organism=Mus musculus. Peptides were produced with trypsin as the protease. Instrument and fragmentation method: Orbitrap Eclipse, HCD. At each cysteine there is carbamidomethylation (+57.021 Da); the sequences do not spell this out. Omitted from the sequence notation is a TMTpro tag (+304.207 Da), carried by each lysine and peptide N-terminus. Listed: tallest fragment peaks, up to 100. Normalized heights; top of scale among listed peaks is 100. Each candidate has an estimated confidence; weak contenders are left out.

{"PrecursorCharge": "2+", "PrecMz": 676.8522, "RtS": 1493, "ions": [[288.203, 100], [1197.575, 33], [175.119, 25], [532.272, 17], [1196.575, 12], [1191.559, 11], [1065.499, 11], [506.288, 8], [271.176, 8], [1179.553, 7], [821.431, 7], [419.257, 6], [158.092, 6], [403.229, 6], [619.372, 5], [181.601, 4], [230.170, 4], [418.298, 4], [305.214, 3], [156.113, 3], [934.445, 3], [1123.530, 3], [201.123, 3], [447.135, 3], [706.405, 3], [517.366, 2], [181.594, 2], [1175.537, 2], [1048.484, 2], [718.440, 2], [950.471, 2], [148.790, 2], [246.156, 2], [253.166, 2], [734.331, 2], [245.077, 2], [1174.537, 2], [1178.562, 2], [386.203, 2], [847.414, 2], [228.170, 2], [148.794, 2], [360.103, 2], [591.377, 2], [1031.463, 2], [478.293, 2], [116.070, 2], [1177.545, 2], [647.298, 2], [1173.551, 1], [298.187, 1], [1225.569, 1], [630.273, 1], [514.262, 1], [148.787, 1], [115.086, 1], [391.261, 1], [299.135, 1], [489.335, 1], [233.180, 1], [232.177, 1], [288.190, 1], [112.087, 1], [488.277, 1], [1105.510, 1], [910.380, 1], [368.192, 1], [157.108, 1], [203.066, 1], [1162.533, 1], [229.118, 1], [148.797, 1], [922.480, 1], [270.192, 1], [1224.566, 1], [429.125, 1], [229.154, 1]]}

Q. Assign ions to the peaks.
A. y1 175.119, y2 288.203, y3 403.229, y4 532.272, y5 647.298, y6 734.331, y7 847.414, y8 934.445, b1 419.257, b2 506.288, b3 619.372, b4 706.405, b5 821.431, b6 950.471, b7 1065.499, y1-H2O 157.108, y1-NH3 158.092, y2-H2O 270.192, y2-NH3 271.176, y3-NH3 386.203, y4-H2O 514.262, y5-NH3 630.273, b2-H2O 488.277, b7-NH3 1048.484, a1 391.261, a2 478.293, a3 591.377, a6 922.480, int SL 201.123, int SD 203.066, int DL 229.118, int DE 245.077, int DED 360.103, int SDED 447.135, R-NH3 immonium 112.087, intact tag 305.214

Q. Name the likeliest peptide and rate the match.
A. NSLSDEDLR - 99%